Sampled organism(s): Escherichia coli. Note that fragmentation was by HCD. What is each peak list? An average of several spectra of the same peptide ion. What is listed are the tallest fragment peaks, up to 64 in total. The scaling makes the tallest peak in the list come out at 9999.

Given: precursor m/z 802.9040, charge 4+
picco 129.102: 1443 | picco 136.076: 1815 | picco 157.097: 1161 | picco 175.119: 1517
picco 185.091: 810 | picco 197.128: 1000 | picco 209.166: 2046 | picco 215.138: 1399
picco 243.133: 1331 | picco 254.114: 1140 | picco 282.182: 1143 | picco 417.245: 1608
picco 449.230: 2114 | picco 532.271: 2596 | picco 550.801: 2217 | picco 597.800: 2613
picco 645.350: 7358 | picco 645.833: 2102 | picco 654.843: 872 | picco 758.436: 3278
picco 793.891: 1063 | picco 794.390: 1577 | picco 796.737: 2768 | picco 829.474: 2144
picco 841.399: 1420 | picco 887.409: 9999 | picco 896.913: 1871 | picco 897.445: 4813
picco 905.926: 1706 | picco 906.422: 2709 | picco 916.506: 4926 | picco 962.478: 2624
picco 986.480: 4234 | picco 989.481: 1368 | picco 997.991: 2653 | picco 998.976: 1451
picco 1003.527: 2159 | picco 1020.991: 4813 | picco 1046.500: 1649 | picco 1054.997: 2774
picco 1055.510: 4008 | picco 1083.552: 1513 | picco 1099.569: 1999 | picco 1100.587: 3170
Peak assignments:
645.350,y5
916.506,y8
1055.510,b19++ isotope
758.436,y6
1100.587,y10
1054.997,b19++
906.422,b16++ isotope
997.991,b18++
962.478,b17++
532.271,y4
550.801,y10++
1003.527,y9
829.474,y7
896.913,b16-H2O++
136.076,Imm-Y
905.926,b16++
1046.500,b19-NH3++
417.245,y3
175.119,y1
1083.552,y10-NH3
841.399,b15++
215.138,a2
989.481,y27+++
243.133,b2
157.097,int(PS-CO)
185.091,int(PS)
Best candidate: ELLTQM[+15.9949]GHLYGHVADELANPSSAILDIER
Match probability: 99%
Modified residues: oxidation on M6
Formula: C139H222N38O47S
Matched intensity: 57%
Backbone bonds with an ion: 14 of 28
Order taken from the database: E1-L2, L3-D15, I27-E28